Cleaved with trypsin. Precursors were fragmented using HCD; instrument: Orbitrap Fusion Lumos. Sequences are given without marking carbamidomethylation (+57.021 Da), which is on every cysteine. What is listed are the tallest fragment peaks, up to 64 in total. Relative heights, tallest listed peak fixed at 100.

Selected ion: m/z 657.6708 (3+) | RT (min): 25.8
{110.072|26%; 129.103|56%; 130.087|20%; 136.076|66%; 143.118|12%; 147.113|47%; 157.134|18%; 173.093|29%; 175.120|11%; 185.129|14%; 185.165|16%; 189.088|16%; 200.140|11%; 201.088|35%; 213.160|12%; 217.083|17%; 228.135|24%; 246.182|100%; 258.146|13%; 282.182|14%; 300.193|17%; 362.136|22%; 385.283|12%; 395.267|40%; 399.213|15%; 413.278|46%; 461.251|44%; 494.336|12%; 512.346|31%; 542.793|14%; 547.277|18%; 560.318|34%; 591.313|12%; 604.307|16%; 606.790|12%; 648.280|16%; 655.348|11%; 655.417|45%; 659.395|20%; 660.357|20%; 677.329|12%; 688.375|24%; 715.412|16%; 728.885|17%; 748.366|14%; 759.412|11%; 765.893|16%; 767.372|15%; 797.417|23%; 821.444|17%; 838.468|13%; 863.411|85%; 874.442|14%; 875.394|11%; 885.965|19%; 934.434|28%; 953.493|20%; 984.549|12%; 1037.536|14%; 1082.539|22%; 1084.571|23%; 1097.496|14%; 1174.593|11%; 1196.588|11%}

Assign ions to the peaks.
{"immonium H": 110.072, "y1-H2O": 129.103, "y1-NH3": 130.087, "immonium Y": 136.076, "y1": 147.113, "a2": 173.093, "b2": 201.088, "y2": 246.182, "y7++": 399.213, "y5": 547.277, "y11++": 655.348, "y6": 660.357, "y12++": 728.885, "y7": 797.417, "y14++": 821.444, "b15++": 863.411, "y15++": 885.965, "b9": 1037.536, "b10": 1174.593}

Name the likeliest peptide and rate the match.
AEEGKFLYVHHLGEDVK
Assignment confidence: firm
Likely also present: MQTNHLTGLTDAQVAQSR/3 at m/z 657.66, with y1 175.120, y4 461.251, y5 560.318, y6 688.375, y7 759.412, y8 874.442